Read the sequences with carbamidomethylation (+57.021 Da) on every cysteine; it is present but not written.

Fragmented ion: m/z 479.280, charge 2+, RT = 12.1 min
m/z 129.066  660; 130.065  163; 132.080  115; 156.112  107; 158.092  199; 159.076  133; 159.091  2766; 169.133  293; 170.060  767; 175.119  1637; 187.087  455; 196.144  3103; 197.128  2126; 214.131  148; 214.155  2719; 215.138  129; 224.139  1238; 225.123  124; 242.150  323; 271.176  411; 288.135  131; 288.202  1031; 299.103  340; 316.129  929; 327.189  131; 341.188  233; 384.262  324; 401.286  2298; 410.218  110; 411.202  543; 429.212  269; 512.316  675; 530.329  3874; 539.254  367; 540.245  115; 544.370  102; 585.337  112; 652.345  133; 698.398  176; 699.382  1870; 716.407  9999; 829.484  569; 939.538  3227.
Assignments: 158.092 y1-NH3, 159.091 Imm-W, 175.119 y1, 214.155 a2, 224.139 b2-H2O, 225.123 b2-NH3, 242.150 b2, 271.176 y2-NH3, 288.135 internal WE-CO, 288.202 y2, 316.129 internal WE, 384.262 y3-NH3, 401.286 y3, 410.218 b3-H2O, 411.202 b3-NH3, 429.212 internal IWE, 512.316 y4-H2O, 530.329 y4, 540.245 b4-NH3, 652.345 b5-H2O, 698.398 y5-H2O, 699.382 y5-NH3, 716.407 y5, 829.484 y6
Ranking:
  QIWEILR (near certain, 99%)
PTMs: none
Formula: C45H72N12O11
Calculated monoisotopic mass: 956.5444 Da
Matched intensity: 72%
Cleavages seen: 6 of 6
Measured neutral mass: 956.545 Da
Order not fixed by the main ion series: none

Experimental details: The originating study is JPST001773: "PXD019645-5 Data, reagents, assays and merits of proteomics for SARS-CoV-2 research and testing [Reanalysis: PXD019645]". Proteolytic enzyme: trypsin. Instrument = Orbitrap Fusion Lumos.